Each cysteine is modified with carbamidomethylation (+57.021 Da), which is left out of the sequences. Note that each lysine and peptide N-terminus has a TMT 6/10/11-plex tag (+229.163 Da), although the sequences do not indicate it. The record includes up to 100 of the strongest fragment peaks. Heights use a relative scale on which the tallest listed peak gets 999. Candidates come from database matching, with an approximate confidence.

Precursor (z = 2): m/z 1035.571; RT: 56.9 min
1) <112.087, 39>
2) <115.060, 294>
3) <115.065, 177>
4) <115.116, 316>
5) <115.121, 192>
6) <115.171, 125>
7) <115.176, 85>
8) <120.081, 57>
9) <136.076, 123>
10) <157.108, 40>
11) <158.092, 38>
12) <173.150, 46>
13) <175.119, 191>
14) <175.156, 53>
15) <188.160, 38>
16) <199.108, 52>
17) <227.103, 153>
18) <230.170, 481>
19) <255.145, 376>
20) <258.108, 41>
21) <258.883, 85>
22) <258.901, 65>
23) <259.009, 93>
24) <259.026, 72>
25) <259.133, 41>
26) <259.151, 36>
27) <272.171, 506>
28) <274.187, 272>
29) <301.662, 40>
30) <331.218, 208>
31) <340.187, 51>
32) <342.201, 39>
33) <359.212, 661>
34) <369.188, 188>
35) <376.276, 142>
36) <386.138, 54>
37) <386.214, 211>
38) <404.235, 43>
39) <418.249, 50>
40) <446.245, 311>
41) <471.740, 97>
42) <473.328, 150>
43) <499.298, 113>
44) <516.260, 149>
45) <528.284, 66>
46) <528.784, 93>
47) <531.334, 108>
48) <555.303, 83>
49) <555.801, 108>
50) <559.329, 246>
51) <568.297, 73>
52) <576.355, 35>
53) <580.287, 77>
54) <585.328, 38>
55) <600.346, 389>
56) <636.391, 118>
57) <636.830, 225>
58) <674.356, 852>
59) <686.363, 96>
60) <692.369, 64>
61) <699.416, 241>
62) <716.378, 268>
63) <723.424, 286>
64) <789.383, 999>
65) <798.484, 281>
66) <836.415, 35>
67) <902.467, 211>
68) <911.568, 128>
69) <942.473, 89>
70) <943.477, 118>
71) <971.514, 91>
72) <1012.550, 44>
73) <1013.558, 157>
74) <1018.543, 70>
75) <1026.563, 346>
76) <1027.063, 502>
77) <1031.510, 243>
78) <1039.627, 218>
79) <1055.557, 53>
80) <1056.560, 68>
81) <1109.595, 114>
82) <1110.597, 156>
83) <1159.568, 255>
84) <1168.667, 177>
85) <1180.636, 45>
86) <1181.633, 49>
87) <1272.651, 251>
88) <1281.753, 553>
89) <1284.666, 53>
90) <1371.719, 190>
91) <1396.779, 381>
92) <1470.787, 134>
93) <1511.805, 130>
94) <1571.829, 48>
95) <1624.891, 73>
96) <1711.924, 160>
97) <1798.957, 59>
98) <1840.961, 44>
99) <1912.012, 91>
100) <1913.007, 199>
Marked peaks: 112.087 imm(R-NH3) | 157.108 y1-H2O | 158.092 y1-NH3 | 175.119 y1 | 230.170 whole tag | 255.145 y2-NH3 | 258.108 int. EQ | 272.171 y2 | 331.218 a1 | 359.212 b1 | 369.188 y3-NH3 | 386.214 y3 | 418.249 a2 | 446.245 b2 | 499.298 y4 | 531.334 a3 | 559.329 b3 | 600.346 y5 | 674.356 b4 | 699.416 y6 | 789.383 b5 | 798.484 y7 | 902.467 b6 | 911.568 y8 | 1026.563 p-H2O²⁺ | 1027.063 p-NH3²⁺ | 1031.510 b7 | 1039.627 y9 | 1159.568 b8 | 1168.667 y10 | 1272.651 b9 | 1281.753 y11 | 1371.719 b10 | 1396.779 y12 | 1470.787 b11 | 1511.805 y13 | 1571.829 b12 | 1624.891 y14 | 1711.924 y15 | 1798.957 b14
Leading candidate: ESLDDLEQIVVTLNPR
How sure: confident
Next best: -
Monoisotopic mass: 2069.1207 Da | Source protein: Cyclic nucleotide-binding domain-containing protein (DQK91_00390, A0A6P1ZPJ3) | Position in protein: 66-81 | Species: Oceanidesulfovibrio marinus

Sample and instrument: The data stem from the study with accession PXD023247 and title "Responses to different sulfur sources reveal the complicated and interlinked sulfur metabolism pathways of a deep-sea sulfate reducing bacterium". The sample originates from Oceanidesulfovibrio marinus. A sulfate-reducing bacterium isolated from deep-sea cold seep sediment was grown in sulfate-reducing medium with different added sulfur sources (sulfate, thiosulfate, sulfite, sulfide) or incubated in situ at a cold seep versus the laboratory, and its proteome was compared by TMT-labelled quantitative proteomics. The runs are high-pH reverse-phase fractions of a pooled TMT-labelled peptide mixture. The digest was prepared with trypsin. Instrument: Q Exactive Plus (fragmentation by HCD).